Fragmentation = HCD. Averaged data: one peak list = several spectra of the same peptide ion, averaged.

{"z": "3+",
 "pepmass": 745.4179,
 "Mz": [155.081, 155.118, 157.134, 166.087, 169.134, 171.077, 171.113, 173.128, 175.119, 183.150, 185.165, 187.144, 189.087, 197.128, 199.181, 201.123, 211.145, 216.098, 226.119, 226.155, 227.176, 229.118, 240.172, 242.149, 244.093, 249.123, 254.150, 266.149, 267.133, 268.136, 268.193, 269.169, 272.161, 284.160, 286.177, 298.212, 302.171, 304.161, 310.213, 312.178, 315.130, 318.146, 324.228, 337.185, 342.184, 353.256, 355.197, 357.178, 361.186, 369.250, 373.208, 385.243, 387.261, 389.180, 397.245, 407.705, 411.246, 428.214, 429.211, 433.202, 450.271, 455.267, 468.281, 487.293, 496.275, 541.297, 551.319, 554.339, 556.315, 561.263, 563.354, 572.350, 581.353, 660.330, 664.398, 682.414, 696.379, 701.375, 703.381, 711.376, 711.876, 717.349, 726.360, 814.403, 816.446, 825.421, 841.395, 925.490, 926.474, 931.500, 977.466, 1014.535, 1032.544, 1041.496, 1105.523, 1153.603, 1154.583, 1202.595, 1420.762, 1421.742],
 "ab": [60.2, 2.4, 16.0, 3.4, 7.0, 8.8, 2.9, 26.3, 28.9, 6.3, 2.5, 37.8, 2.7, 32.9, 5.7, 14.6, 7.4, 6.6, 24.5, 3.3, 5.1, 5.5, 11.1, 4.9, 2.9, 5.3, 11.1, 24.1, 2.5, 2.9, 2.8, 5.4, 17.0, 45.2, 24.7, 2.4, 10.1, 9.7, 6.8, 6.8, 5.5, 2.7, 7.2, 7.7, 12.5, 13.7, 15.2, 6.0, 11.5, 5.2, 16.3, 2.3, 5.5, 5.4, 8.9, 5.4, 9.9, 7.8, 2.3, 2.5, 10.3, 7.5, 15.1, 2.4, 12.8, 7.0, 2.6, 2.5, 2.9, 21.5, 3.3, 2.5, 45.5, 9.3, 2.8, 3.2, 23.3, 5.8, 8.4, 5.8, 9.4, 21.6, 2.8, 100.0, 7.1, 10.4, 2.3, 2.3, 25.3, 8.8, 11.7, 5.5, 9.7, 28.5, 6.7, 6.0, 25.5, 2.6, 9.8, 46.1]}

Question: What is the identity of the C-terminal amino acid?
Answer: R, arginine.

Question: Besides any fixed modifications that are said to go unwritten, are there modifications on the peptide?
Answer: Yes, deamidation on N16.

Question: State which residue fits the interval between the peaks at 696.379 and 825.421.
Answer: gap=129.042; residue=glutamate (E); residue mass=129.043

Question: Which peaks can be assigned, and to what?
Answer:
175.119,y1 +R
312.178,y2 +H
411.246,y3 +V
581.353,y5 +GI
696.379,y6 +N[+0.9840]
825.421,y7 +E
926.474,y8 +T
1041.496,y9 +D
1154.583,y10 +I
1421.742,y13 +PGI
711.376,y13++
302.171,b3 +LTS
197.128,b2-H2O
284.160,b3-H2O
397.245,b4-H2O
468.281,b5-H2O
682.414,b7-H2O
187.144,a2
254.150,SIA-H2O internal
272.161,SIA internal
286.177,AIT internal
298.212,IAI internal
373.208,TSIA internal
385.243,SIAI internal
496.275,PGIID internal
711.876,y13++ isotope

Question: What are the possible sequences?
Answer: LTSIAITLPGIIDTEN[+0.9840]GIVHR, 98%

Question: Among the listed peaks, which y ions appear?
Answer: y1, y2, y3, y5, y6, y7, y8, y9, y10 and y13.

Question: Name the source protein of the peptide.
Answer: DNA-binding transcriptional repressor Mlc (mlc, P50456), residues 146 to 166.

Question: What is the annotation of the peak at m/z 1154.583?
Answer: m/z 1154.583 is assigned as y10, that is, the last 10 residues (IDTENGIVHR), charge 1+.